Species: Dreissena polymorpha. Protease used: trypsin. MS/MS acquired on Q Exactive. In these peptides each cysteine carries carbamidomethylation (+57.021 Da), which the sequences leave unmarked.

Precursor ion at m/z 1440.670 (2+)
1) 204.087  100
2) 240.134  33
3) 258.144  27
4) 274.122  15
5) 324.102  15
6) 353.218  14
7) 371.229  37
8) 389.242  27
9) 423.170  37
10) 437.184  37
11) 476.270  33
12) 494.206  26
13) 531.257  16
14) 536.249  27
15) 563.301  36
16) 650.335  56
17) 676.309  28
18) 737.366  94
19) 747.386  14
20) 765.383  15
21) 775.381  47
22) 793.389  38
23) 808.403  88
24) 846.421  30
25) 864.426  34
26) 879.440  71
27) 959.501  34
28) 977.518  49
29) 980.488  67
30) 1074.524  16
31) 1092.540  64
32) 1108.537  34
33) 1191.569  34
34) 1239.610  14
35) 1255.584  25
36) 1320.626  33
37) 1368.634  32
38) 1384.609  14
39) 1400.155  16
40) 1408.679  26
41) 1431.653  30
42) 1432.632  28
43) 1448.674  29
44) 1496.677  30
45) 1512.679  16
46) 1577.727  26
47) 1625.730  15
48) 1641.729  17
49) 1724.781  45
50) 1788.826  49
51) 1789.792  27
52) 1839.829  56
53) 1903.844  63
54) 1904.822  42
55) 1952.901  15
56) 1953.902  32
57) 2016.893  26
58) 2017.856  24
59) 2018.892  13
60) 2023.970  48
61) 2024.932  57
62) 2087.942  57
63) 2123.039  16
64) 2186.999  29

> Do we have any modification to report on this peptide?
Yes, it has oxidation on M14.

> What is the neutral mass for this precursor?
It comes to 2879.325 Da, via (m/z − 1.00728) × 2.

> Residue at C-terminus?
Lysine (K).

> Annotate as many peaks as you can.
389.242 y3; 476.270 y4; 563.301 y5; 650.335 y6; 737.366 y7; 808.403 y8; 879.440 y9; 980.488 y10; 1108.537 y11; 1255.584 y12; 1384.609 y13; 1512.679 y14; 1641.729 y15; 1903.844 y17; 2016.893 y18; 2087.942 y19; 2186.999 y20; 258.144 b2; 371.229 b3; 531.257 b4; 793.389 b6; 864.426 b7; 977.518 b8; 1092.540 b9; 1239.610 b10; 1368.634 b11; 1625.730 b13; 1320.626 y13-CH4SO; 1448.674 y14-CH4SO; 1577.727 y15-CH4SO; 1839.829 y17-CH4SO; 1952.901 y18-CH4SO; 240.134 b2-H2O; 353.218 b3-H2O; 676.309 b5-H2O; 775.381 b6-H2O; 846.421 b7-H2O; 959.501 b8-H2O; 1074.524 b9-H2O; 1431.653 parent-H2O(2+); 274.122 internal LC; 324.102 internal CY; 423.170 internal CYV; 437.184 internal LCY; 494.206 internal CYVA; 536.249 internal LCYV; 1953.902 y18-CH4SO 13C

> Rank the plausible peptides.
EKLCYVALDFEQEM[Oxidation]QTAASSSSLEK (0.99)